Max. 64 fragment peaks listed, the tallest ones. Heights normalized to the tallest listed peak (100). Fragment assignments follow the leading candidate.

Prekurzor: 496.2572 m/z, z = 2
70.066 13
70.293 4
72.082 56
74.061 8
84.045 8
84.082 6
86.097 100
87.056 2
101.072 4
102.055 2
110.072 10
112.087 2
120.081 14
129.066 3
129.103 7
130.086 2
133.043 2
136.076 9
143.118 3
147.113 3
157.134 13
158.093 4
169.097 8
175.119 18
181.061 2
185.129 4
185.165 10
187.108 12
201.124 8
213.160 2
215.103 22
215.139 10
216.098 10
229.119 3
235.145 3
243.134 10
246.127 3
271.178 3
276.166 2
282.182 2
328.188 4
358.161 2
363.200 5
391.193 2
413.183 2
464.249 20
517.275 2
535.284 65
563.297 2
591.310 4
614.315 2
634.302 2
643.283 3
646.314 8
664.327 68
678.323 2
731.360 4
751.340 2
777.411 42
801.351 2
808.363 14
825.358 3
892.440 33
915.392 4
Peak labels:
  175.119 y1 +R
  276.166 y2 +T
  363.200 y3 +S
  464.249 y4 +T
  535.284 y5 +A
  664.327 y6 +E
  777.411 y7 +I
  892.440 y8 +D
  215.103 b2 +VD
  328.188 b3 +I
  158.093 y1-17
  517.275 y5-18
  646.314 y6-18
  187.108 a2
  201.124 internal DI-28
  215.139 internal IE-28
  229.119 internal DI
  243.134 internal IE
  358.161 internal DIE
  72.082 V immonium
  74.061 T immonium
  84.045 E-18 immonium
  86.097 L/I immonium
  102.055 E immonium
  112.087 R-17 immonium
Peptide matches:
  VDIEATSTR (99%)
Modifications: none
Precursor error: +1.7 ppm
Share of listed intensity explained: 73%
Bonds covered: 8 of 8
From protein: N-acetylmuramic acid 6-phosphate etherase (HWQ14_13295, A0A7H8UGI7)
Precursor neutral mass: 990.500 Da

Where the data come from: The material is from Enterobacter cloacae. Sample conditions: strain: ATCC 23355; material: cell lysate; extract: streptavidin enrichment of click-labelled proteins. The protease used was trypsin. Spectra from Q Exactive Plus. Fragments with a clear isotope pattern were recalculated as singly charged ions.